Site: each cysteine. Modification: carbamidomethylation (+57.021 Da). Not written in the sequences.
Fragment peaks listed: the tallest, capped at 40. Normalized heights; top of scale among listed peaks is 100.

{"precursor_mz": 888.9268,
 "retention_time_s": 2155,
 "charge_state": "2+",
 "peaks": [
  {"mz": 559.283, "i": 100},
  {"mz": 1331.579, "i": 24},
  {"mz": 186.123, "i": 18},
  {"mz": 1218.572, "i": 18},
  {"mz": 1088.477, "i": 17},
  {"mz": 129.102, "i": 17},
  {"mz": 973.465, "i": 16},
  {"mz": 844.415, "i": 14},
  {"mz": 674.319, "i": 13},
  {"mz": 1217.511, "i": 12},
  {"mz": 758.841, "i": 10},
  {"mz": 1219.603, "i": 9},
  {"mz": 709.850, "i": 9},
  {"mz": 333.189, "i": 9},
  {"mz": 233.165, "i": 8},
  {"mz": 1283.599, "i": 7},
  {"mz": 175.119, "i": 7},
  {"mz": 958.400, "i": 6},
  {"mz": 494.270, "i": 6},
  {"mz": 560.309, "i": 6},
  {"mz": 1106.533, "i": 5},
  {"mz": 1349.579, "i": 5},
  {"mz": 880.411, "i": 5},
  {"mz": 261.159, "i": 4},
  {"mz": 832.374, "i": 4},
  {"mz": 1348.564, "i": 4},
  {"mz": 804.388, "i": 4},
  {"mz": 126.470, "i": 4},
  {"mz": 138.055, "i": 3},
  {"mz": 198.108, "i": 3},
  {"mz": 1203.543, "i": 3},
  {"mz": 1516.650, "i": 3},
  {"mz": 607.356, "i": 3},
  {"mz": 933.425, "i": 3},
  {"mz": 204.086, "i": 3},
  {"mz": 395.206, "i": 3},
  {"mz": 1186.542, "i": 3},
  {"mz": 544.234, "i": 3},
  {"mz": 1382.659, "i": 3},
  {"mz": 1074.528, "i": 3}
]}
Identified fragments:
- y1, 175.119
- y3, 333.189
- y5, 559.283
- y6, 674.319
- y8, 844.415
- y9, 973.465
- y10, 1088.477
- y11, 1217.511
- y12, 1331.579
- y14(2+), 758.841
- y15(2+), 832.374
- b2, 261.159
- b5, 560.309
- b7, 804.388
- b8, 933.425
- b11, 1218.572
- a2, 233.165
- precursor-17(2+), 880.411
- internal GK, 186.123
Potential peptides: {"IFGKNEDEGLDPEASR": "99%"}
Modifications: none
Chemical formula: C75H117N21O29
Precursor mass error: +3.6 ppm
Backbone bonds with an ion: 11 of 15
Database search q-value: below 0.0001
From protein: 5-oxoprolinase (SMACR_03136, A0A8S8ZXX1)
Protein positions: 440-455
Neutral mass: 1775.839 Da

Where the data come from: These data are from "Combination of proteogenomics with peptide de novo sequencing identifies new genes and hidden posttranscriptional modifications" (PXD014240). organism=Sordaria macrospora. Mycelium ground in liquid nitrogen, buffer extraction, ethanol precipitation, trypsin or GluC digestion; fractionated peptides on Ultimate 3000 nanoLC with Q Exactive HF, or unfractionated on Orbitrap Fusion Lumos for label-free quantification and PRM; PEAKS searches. Sample details: strain: R19027 (wild type); genotype: wild type; genome: PRJNA391581; material: mycelium; time: 7 days; medium: BMM liquid medium; method: trypsin digestion, pH 8. Digested with trypsin.